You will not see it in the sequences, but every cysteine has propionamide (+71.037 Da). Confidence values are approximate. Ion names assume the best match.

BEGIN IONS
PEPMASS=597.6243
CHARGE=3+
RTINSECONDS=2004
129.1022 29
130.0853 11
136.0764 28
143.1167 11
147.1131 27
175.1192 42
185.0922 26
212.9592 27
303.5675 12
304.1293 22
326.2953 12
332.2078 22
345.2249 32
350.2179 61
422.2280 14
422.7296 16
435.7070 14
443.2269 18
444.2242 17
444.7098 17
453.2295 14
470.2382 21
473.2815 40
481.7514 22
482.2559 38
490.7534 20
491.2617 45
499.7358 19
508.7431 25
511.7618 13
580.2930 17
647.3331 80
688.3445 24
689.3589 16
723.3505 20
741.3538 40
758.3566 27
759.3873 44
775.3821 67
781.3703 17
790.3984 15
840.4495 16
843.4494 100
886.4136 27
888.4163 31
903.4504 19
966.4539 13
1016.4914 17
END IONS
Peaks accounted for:
* 175.1192 = y1
* 345.2249 = y3
* 473.2815 = y4
* 647.3331 = y5
* 775.3821 = y6
* 903.4504 = y7
* 470.2382 = b4
* 741.3538 = b7
* 888.4163 = b8
* 444.7098 = b8 2+
* 1016.4914 = b9
* 508.7431 = b9 2+
* 758.3566 = y6-NH3
* 886.4136 = y7-NH3
* 781.3703 = y13-NH3 2+
* 723.3505 = b7-H2O
* 435.7070 = b8-H2O 2+
* 499.7358 = b9-H2O 2+
* 185.0922 = a2
Proposed peptide: DPTRPSSFQQCQGLR
How sure: almost certain, 99%
Other candidates: none
Molecular formula: C74H119N25O25S; Calculated mass: 1789.8530 Da; Explained intensity: 44%; Bond coverage: 8 of 14; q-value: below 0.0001; Protein's organism: Bos taurus; Stretches of unproven order: D1-R4, P5-S7, G13-L14

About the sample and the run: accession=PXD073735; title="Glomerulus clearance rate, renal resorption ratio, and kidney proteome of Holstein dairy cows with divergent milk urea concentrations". Sample species: Bos taurus. The study asks why Holstein dairy cows with high milk urea concentrations have lower renal clearance of urea, uric acid and creatinine. It compares renal clearance and the kidney cortex and medulla proteome of 9 high-milk-urea cows with 9 low-milk-urea cows kept on the same diet. Experimental condition: strain: German Holstein; material: kidney cortex and medulla; medium: total mixed ration, 15% crude protein. Peptides were generated by digestion with trypsin. The mass spectrometer was Q Exactive HF.